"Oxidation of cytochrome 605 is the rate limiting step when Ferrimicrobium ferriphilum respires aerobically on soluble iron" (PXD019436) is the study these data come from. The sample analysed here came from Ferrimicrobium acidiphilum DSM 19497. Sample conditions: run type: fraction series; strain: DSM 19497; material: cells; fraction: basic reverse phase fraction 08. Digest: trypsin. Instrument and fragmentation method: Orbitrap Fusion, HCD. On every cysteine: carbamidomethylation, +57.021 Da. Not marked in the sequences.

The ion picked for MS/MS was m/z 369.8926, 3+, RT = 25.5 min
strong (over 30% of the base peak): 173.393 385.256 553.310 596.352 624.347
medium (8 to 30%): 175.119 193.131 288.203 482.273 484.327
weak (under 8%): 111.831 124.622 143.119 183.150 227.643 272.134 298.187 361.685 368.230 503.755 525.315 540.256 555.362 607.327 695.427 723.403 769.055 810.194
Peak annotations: 175.119: y1, 193.131: y3^2+, 272.134: b2, 288.203: y2, 368.230: y3-17, 385.256: y3, 482.273: b4, 484.327: y4, 525.315: a5, 553.310: b5, 555.362: y5, 596.352: a6, 624.347: b6
ID: DRPLAAVPLR
Match confidence: very strong, 99%
Other contenders: -
Mods: none
Monoisotopic mass: 1106.6560 Da
Error: -0.1 ppm
Share of listed intensity explained: 79%
Bonds covered: 7 of 9
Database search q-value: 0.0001
From protein: Exodeoxyribonuclease 7 large subunit (xseA, A0A0D8FT59)
Species: Ferrimicrobium acidiphilum
Observed mass: 1106.656 Da
Residues whose order the peaks leave open: D1-R2, P3-L4